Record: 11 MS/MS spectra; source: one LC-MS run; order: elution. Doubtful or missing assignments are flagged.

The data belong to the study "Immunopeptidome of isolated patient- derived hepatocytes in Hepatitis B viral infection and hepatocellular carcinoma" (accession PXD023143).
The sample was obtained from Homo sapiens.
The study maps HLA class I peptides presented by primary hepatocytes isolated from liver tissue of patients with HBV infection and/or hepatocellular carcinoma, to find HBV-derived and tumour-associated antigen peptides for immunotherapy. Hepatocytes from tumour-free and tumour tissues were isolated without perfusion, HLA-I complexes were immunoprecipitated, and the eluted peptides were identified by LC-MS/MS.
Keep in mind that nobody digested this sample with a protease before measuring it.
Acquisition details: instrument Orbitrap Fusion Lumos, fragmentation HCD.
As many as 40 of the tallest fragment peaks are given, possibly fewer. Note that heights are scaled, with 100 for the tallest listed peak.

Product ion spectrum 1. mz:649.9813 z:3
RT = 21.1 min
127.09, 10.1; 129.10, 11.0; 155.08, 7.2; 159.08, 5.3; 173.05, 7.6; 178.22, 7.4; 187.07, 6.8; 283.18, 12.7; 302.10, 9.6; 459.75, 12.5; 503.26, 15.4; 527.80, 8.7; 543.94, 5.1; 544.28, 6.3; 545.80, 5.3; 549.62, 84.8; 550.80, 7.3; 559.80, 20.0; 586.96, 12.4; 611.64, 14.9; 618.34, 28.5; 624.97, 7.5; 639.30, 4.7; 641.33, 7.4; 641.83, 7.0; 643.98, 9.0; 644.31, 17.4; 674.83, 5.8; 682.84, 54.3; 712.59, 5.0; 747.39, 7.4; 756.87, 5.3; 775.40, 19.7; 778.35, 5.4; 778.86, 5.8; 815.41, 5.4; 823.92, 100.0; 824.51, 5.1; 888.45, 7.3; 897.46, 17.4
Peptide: none found

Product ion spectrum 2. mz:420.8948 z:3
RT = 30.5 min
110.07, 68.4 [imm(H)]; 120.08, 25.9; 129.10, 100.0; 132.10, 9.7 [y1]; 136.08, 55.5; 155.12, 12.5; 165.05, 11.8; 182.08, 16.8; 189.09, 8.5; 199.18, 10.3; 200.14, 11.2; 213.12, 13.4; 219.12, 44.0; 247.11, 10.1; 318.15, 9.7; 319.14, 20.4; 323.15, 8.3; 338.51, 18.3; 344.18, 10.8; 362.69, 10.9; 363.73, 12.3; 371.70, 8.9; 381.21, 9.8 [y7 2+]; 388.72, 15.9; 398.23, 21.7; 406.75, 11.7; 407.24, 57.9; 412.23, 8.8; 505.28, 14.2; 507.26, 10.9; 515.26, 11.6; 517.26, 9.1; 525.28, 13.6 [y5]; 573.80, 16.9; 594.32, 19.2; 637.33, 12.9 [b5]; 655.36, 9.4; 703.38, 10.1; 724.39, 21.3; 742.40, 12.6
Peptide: KELEHVGQHAL
How sure: 85%

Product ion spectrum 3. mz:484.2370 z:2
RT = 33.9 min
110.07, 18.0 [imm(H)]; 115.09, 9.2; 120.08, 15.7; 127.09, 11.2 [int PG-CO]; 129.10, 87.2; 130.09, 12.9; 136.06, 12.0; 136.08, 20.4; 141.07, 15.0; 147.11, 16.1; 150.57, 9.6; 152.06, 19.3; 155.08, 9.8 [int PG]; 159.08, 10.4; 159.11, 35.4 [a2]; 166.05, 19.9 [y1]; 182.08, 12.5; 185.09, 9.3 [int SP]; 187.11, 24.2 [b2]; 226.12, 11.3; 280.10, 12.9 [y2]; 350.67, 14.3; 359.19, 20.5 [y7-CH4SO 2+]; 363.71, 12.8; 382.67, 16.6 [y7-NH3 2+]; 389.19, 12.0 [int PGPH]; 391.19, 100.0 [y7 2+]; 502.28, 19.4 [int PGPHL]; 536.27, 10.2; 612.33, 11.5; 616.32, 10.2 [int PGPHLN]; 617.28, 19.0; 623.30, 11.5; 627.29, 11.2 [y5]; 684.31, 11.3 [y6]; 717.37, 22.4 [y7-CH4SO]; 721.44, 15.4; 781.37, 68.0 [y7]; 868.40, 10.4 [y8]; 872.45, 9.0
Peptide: VSPGPHLNM[+15.9949]
How sure: 98%

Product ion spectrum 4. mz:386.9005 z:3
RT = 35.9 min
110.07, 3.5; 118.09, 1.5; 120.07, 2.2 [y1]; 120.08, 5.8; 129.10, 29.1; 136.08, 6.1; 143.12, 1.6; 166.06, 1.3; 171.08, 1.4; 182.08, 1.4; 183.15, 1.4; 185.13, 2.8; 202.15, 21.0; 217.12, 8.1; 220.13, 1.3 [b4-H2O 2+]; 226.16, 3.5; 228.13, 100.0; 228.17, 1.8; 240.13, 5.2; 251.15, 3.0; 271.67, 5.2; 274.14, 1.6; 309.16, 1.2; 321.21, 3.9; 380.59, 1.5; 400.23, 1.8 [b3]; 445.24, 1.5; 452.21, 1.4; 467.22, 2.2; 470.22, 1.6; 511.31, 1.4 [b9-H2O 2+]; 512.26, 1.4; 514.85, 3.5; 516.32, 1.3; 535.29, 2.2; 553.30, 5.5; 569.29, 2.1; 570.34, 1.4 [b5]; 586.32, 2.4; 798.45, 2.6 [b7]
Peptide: RDKGLVEKLT
How sure: 60%

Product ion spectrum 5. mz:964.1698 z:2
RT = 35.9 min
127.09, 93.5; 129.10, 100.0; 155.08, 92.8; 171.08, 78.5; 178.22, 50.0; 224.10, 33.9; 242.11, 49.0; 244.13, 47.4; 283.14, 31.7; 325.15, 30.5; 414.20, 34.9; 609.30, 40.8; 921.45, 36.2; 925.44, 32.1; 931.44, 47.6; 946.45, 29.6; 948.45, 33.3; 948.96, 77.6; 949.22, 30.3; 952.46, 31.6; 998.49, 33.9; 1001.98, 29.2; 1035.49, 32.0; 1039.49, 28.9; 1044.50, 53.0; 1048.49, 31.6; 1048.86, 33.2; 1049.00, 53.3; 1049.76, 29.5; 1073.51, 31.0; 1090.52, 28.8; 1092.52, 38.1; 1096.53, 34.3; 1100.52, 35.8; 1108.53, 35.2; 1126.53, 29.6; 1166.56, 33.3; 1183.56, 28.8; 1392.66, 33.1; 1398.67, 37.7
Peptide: unknown

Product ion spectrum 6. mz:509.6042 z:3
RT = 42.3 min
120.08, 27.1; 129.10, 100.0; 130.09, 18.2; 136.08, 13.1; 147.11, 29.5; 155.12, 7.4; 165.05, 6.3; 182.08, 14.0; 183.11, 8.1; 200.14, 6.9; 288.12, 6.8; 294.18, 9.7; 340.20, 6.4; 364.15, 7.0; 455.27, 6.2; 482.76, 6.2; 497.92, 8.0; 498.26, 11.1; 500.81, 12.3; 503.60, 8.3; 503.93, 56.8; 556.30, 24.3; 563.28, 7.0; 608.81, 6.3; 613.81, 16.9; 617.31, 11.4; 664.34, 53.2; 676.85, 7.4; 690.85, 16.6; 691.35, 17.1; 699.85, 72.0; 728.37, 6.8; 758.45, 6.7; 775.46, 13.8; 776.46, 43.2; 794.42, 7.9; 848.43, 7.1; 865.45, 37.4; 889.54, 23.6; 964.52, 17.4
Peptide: unknown

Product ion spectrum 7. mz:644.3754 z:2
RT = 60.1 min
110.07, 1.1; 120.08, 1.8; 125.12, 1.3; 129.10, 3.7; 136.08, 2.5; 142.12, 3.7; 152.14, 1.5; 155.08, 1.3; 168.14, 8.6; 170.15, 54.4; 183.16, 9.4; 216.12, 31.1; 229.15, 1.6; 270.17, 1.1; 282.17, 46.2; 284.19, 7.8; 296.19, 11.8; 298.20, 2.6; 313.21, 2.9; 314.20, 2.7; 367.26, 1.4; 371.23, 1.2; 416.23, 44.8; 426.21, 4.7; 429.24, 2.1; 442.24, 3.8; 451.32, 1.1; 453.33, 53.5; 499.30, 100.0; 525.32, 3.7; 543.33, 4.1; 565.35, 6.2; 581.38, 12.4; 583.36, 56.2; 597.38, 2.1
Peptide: no peptide assigned

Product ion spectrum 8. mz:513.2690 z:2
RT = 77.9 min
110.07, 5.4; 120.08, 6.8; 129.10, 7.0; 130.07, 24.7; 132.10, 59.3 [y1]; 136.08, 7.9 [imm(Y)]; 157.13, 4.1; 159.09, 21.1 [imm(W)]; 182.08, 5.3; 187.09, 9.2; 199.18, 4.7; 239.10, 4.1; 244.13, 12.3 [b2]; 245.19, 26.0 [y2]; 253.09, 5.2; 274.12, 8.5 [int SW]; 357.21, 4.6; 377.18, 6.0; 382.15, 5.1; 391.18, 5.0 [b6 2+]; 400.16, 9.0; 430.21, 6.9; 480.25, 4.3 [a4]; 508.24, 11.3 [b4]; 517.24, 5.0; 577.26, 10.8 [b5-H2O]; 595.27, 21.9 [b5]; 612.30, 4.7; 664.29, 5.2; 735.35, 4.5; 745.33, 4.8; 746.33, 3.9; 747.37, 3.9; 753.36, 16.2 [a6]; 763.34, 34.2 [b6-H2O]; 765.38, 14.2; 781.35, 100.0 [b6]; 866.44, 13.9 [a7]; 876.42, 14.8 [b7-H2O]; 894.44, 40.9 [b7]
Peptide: KDTYSWLL
How sure: 95%

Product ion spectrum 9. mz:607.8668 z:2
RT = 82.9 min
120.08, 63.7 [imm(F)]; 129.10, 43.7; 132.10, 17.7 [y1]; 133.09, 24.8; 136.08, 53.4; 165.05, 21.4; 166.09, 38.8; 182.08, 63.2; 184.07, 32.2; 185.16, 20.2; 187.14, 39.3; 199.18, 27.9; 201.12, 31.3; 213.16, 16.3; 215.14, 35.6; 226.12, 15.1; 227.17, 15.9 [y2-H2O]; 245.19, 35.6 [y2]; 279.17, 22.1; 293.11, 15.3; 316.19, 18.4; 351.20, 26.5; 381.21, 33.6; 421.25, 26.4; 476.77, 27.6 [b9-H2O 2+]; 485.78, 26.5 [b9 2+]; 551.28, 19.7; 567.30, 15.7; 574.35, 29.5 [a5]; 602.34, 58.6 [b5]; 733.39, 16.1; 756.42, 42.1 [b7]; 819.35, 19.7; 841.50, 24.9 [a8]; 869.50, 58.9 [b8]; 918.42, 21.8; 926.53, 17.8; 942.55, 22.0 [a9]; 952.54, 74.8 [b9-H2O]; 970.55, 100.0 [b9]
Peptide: AFRNIPGITLL
How sure: 95%

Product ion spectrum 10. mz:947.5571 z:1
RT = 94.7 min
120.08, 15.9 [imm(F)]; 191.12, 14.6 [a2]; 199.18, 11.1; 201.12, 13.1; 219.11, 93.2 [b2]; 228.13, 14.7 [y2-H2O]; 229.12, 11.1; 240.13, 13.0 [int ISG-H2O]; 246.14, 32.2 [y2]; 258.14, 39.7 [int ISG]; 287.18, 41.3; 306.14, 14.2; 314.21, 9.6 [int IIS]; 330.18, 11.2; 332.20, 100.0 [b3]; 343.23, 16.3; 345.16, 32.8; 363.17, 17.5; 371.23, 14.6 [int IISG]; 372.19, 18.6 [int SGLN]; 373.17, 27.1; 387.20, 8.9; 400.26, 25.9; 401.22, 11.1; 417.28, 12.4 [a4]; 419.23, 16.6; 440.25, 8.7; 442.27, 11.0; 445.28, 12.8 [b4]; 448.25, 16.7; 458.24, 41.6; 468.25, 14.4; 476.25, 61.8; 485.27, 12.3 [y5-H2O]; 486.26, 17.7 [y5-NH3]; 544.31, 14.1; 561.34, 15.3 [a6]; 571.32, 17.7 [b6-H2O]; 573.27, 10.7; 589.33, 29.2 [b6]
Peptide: FAIISGLNL
How sure: 90%

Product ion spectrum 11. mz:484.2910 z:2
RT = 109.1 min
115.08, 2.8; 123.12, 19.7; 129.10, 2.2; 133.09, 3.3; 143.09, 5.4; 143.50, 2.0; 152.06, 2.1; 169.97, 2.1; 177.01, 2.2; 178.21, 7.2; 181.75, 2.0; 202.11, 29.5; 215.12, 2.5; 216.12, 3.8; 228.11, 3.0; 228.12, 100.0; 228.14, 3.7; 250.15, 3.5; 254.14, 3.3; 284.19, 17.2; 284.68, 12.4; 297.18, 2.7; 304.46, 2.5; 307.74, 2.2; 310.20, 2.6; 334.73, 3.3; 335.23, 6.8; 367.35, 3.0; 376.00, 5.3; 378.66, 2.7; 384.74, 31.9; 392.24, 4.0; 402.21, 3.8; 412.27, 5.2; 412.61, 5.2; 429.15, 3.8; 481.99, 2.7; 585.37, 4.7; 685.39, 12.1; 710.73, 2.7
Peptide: none found